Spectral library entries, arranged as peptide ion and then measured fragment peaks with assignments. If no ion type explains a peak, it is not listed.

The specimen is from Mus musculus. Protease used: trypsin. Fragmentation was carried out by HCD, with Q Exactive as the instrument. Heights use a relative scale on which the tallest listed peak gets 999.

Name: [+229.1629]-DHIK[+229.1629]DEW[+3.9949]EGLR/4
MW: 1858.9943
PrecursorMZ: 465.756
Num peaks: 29
102.055 48 E immonium
110.072 357 H immonium
112.087 45 R-NH3 immonium
143.118 109 internal-GL-CO
158.092 219 y1-NH3
171.113 41 internal-GL
175.119 481 y1
187.071 56 internal-EG
230.170 869 tag ion
241.632 224 b2++
245.077 42 internal-DE
288.203 67 y2
318.204 90 b4+++
328.198 62 y3-NH3
345.197 670 b1
345.224 455 y3
356.547 315 b5+++
454.261 337 a2
456.256 156 y4-H2O
473.293 232 internal-K[+229.1629]D
474.267 351 y4
476.802 109 b4++
482.256 999 b2
534.317 170 b5++
586.377 94 internal-IK[+229.1629]D
595.340 50 b3
633.342 59 y8++
647.313 106 y5-NH3
664.340 77 y5
Match confidence: probable

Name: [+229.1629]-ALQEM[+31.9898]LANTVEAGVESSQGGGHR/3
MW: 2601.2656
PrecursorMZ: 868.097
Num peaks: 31
102.055 114 E immonium
110.072 505 H immonium
157.097 45 internal-GV
173.128 193 internal-TV-CO
175.119 342 y1
198.087 271 internal-NT-H2O
201.123 151 internal-TV
216.098 376 internal-NT
230.170 819 tag ion
258.108 39 internal-QE
301.207 132 b1
312.177 45 y2
414.291 252 b2
483.244 215 y5
542.350 240 b3
611.300 130 y6
671.393 546 b4
681.302 43 y7-NH3
698.332 211 y7
785.365 431 y8
834.422 999 b5
896.396 124 y9-H2O
914.407 387 y9
919.506 59 a6
947.509 389 b6
1018.543 491 b7
1070.494 322 y11
1132.590 111 b8
1141.530 150 y12
1215.615 106 b9-H2O
1270.576 211 y13
Match confidence: probable